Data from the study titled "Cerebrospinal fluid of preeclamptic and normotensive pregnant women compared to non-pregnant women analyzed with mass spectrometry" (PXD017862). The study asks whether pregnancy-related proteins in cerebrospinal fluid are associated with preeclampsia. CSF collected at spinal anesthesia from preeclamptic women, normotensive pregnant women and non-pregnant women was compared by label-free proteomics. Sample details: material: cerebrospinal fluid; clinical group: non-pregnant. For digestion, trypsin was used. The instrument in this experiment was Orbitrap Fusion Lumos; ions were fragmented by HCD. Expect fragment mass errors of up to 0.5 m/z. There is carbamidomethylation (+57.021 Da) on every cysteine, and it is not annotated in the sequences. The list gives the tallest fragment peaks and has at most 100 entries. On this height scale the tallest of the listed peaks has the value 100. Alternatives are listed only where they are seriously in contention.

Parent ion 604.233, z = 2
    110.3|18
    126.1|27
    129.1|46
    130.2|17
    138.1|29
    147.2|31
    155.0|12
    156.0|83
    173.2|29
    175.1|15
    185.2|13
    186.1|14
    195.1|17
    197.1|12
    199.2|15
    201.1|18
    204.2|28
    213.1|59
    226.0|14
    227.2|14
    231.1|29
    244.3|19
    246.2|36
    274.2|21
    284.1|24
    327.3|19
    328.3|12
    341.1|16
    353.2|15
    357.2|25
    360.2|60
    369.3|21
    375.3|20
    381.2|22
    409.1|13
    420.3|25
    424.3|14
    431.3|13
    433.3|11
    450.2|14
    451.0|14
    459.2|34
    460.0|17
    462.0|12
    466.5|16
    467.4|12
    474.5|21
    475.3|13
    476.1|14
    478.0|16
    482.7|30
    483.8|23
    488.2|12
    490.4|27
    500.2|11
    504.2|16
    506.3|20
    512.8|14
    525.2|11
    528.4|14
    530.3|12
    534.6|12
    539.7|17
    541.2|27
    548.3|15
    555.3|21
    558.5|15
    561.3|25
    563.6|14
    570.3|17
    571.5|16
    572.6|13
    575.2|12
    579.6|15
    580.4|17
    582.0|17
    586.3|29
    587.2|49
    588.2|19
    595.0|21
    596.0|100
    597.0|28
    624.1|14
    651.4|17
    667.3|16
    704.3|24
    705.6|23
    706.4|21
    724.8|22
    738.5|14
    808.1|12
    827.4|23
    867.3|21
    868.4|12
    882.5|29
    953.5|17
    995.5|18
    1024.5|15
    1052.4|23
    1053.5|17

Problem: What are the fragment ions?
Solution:
156.0: y1 +H
213.1: y2 +G
341.1: y3 +Q
504.2: y4 +Y
667.3: y5 +Y
827.4: y6 +C
482.7: y7^2 +H
244.3: b3 +GGE
381.2: b4 +H
541.2: b5 +C
704.3: b6 +Y
867.3: b7 +Y
995.5: b8 +Q
1052.4: b9 +G
195.1: y2-18
353.2: a4
868.4: b7+i
1053.5: b9+i

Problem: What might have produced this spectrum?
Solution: GGEHCYYQGH
Conf.: near certain, 99%

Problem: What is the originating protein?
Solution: Disintegrin and metalloproteinase domain-containing protein 22 (ADAM22, Q9P0K1), residues 131 to 140.

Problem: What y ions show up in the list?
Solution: y1, y2, y3, y4, y5, y6 and y7.